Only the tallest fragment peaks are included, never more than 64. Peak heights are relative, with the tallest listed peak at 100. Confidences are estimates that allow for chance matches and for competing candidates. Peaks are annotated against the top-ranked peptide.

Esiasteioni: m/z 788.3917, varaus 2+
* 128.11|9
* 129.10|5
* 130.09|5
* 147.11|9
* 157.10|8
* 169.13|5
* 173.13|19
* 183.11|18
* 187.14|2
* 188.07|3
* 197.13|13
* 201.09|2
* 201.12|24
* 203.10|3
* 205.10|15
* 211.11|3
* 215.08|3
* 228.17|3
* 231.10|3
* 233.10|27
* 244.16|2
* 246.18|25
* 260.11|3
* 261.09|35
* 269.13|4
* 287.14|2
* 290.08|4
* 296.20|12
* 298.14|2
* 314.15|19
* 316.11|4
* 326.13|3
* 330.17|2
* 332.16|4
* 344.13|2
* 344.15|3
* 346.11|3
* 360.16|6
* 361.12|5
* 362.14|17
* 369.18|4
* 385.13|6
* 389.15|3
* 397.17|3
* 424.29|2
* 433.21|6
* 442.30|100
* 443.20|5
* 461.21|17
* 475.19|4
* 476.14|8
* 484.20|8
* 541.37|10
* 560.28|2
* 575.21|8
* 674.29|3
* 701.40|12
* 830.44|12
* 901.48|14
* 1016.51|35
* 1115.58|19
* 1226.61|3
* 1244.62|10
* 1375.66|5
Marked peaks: y1 +K (147.11); y2 +V (246.18); y4 +PV (442.30); y5 +V (541.37); y6 +C[+57.0215] (701.40); y7 +E (830.44); y8 +A (901.48); y9 +D (1016.51); y10 +V (1115.58); y11 +E (1244.62); y12 +M (1375.66); b2 +VT (201.12); b3 +M (332.16); b4 +E (461.21); b5 +V (560.28); y1-H2O (129.10); y1-NH3 (130.09); y2-H2O (228.17); y4-H2O (424.29); y11-H2O (1226.61); b2-H2O (183.11); b3-H2O (314.15); b4-H2O (443.20); a2 (173.13); a4 (433.21); internal VP-CO (169.13); internal VP (197.13); internal AE (201.09); internal TM-CO (205.10); internal TM-H2O (215.08); internal TM (233.10); internal C[+57.0215]V (260.11); internal ME (261.09); internal EC[+57.0215] (290.08); internal VPV (296.20); internal DAE (316.11); internal EVD-H2O (326.13); internal TME-H2O (344.13); internal EVD (344.15); internal MEV (360.16); internal AEC[+57.0215] (361.12); internal TME (362.14); internal EC[+57.0215]V (389.15); internal MEVD (475.19); internal DAEC[+57.0215] (476.14)
ID: VTMEVDAEC[+57.0215]VPVVK
Conf.: secure, 99%
Modifications: carbamidomethylation on C9
Elemental formula: C67H114N16O23S2
Mass error: +0.3 ppm
Explained intensity: 88%
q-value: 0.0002
Neutral mass: 1574.769 Da
Order not fixed by the main ion series: V1-T2, P11-V12

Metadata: The peptides result from digestion with trypsin. The instrument used was Q Exactive.